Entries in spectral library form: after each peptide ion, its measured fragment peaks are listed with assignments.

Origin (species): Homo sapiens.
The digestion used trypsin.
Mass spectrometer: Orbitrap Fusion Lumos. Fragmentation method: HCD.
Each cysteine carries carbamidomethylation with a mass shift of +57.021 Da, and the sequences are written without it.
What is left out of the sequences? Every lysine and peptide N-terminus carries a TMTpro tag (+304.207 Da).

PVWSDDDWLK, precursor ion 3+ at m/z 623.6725
110.07 25
120.08 20
124.39 21
157.06 17
159.09 968 W immonium
170.06 30
175.07 21 int SD-CO
178.40 11
178.40 85
178.41 308
187.09 50
203.07 62 int SD
230.17 55
231.06 27 int DD
232.18 18
233.18 21
255.15 11
256.11 12 int WS-H2O
272.18 31
274.12 53 int WS
284.10 17
300.08 11 int SDD-H2O
302.11 13 int DW
303.20 18
305.21 89 whole tag
318.09 41 int SDD
323.23 10
344.21 21
346.09 31 int DDD
367.23 36 y3-NH3++
371.14 21 int WSD-H2O
388.29 24
389.15 19 int WSD
399.13 11
433.12 69 int SDDD
445.27 10
450.32 55
451.32 999 y1
461.30 15
473.34 137 a2
484.13 10
487.15 16
500.33 26
501.34 532 b2
504.17 20 int WSDD
508.34 14
563.40 32
564.29 10
564.40 604 y2
570.36 12
573.19 13
591.20 12
601.19 13
602.17 11
605.40 51
619.20 37
621.30 10
627.38 14
630.30 14
635.33 11
639.31 12
643.42 16
645.39 21
653.31 34
659.42 58 a3
663.36 20
686.41 12
687.42 239 b3
706.37 44
750.48 74 y3
756.44 18 b4-H2O
774.45 62 b4
776.45 17
819.46 19
865.51 16 y4
889.47 75 b5
929.72 12
980.54 11 y5
1004.50 76 b6
1033.55 17
1047.54 18
1101.52 26 b7-H2O
1118.53 25
1119.53 714 b7
1176.55 19
1188.55 11
1261.64 12
1277.61 28 a8
1289.64 16
1305.61 39 b8
1822.26 23
Confidence: very high, 99%

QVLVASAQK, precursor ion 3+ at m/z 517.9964
110.07 31
120.08 30
136.08 18
143.12 20 int VA-CO
156.08 22
159.08 46 int AS
171.11 20 int VA
178.41 526
178.41 361
181.06 32
183.08 22
183.11 22
184.11 18
194.65 19
197.13 18
200.10 43 int AQ
212.10 45
217.13 18
226.08 19
226.16 18 y1++
229.12 19
230.17 55
233.18 35
235.12 40
240.10 21
240.13 73
242.15 28
243.13 35
253.13 45
264.10 46
266.67 22
277.08 20
281.19 96
281.68 85 y2-NH3++
287.14 21 int SAQ
288.17 21
290.19 36 y2++
305.21 104 whole tag
315.20 22
317.20 20 y3-NH3++
323.22 243
346.11 19
350.74 19
372.75 127
388.29 37
390.30 18
404.28 64
408.27 20
418.30 72
432.27 18
433.27 285 b1
442.28 18
443.28 19
447.29 111
450.32 30
451.32 635 y1
477.79 20
489.34 53
490.33 85
496.95 29
504.35 73 a2
522.36 26
523.29 26
531.34 28
532.34 926 b2
539.28 25
546.36 96
552.37 26
559.37 19
560.37 262
561.37 57 y2-H2O
562.35 210 y2-NH3
564.40 35
572.37 25
578.37 18
579.38 347 y2
617.43 21 a3
633.39 19 y3-NH3
644.42 46
645.38 21
645.43 999 b3
647.41 33
649.42 35
650.42 163 y3
673.46 185
675.37 63
716.50 26 a4
719.44 42 y4-H2O
737.45 200 y4
744.49 278 b4
775.47 29
783.44 31
791.46 21 y5-NH3
808.48 92 y5
815.53 120 b5
884.55 70 b6-H2O
902.56 23 b6
907.55 35 y6
929.59 23
955.59 30 b7-H2O
Confidence: very high, 99%

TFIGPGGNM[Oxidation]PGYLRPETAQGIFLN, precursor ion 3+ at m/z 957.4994
120.08 505 F immonium
143.12 47
155.08 32
178.41 999
212.10 40 int GPG
229.12 83 y2-NH3
230.17 42
233.16 483
246.14 273 y2
261.16 224
290.15 41
299.17 39 int QGI
318.14 39 int PGY
318.18 76 int FIG
326.15 82 int PGGN
383.17 90
393.21 100 y3
406.26 169 b1
439.26 41
502.28 32
524.79 43
525.34 56 a2
530.20 52
535.32 48 b2-H2O
553.33 339 b2
566.31 94
585.80 60
589.30 96
598.31 340
638.42 115 a3
666.41 619 b3
723.44 489 b4
762.40 44
767.74 44
768.07 102
796.43 38
853.45 56
859.47 63
877.51 79 b6
891.47 129 b14++
934.53 72 b7
972.52 39
1004.52 50 b16++
1020.58 46 a8
1023.54 51
1045.06 35
1048.57 167 b8
1055.04 54 b17++
1059.06 70
1073.53 42
1077.06 61
1082.06 33 b18-NH3++
1090.56 69 b18++
1091.06 123 b18++ 13C
1109.10 39
1113.57 76
1122.59 63
1123.09 107
1131.61 64 b9-CH4SO
1137.10 42
1142.59 71
1151.10 300
1151.60 577
1154.58 93 b19++
1155.09 198 b19++ 13C
1161.60 50
1169.60 52
1170.59 227
1174.59 53 b20-NH3++
1183.10 415 b20++
1183.60 817 b20++ 13C
1193.64 102
1194.14 172
1195.61 136 b9
1207.64 109
1208.14 256
1225.64 61
1226.14 158
1239.64 116 b21++
1240.14 302 b21++ 13C
1245.66 45 y11
1255.68 114
1256.68 123
1267.68 55
1281.18 38
1281.68 93
1283.67 101
1313.68 89
1358.73 37
1402.74 68
1430.74 63
1431.74 67
1658.85 45 y15-NH3
1659.85 68 y15-NH3 13C
1675.87 68 y15
1676.88 129 y15 13C
1721.88 44
1813.87 33
1821.90 48
1896.94 34
Confidence: very high, 99%

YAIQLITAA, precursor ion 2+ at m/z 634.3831
145.10 98 int TA-CO
161.09 38 y2
173.09 117 int TA
178.41 85
187.14 12 int IT-CO
197.13 57 int IT-H2O
199.18 32 int LI-CO
214.15 15 int IQ-CO
215.14 58 int IT
227.18 12 int LI
242.15 45 int IQ
262.14 39 y3
268.17 11
310.21 80 int LIT-H2O
312.71 11
313.19 12 int AIQ
326.70 121
328.22 26 int LIT
335.22 24
390.73 122
420.26 11
421.24 12
440.28 15 a1
447.27 41
468.28 106 b1
538.31 11
539.32 569 b2
554.34 26
555.31 24
624.40 34 a3
652.40 574 b3
669.43 30
752.46 47 a4
768.39 12
779.46 15
780.46 999 b4
836.41 16
837.41 19
849.55 21
865.55 38 a5
876.52 22 b5-NH3
893.54 429 b5
927.42 16
928.42 29
1006.63 37 b6
1041.51 12
Confidence: very high, 99%